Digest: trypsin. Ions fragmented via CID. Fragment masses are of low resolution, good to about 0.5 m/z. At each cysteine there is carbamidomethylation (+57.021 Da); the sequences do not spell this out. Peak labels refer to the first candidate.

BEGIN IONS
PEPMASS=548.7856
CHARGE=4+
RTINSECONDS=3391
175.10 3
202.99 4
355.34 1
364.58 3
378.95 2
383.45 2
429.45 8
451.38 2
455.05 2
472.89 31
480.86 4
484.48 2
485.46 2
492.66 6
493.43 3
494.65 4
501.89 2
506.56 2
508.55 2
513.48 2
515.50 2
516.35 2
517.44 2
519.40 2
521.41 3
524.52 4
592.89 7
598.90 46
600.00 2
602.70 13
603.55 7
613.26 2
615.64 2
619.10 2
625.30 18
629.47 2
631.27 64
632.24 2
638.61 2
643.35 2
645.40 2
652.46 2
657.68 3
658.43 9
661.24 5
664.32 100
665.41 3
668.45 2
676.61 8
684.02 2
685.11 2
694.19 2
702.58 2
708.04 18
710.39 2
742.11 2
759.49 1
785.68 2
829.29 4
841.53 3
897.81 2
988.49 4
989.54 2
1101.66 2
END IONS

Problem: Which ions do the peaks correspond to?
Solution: b2 202.99; y7²⁺ 429.45; y8²⁺ 472.89; b9²⁺ 494.65; y15³⁺ 598.90; y10²⁺ 602.70; y16³⁺ 631.27; y17-H2O³⁺ or y17-NH3³⁺ 658.43; y17³⁺ 664.32; y11²⁺ 676.61; y18³⁺ 708.04; y12²⁺ 742.11; b8 841.53; b9 988.49; b9 iso1 989.54; b10 1101.66

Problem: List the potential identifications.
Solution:
* AMVPHSSMFIFSTTNPIRR (confidence 99%)

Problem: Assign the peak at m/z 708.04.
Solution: Peak at m/z 708.04, assigned y18³⁺: the last 18 residues (MVPHSSMFIFSTTNPIRR), charge 3+.

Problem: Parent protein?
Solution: Voltage-dependent R-type calcium channel subunit alpha-1E (Cacna1e, Q61290, Mus musculus), residues 1129 to 1147.

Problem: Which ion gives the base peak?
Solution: m/z 664.32 is y17³⁺: the last 17 residues (VPHSSMFIFSTTNPIRR), charge 3+.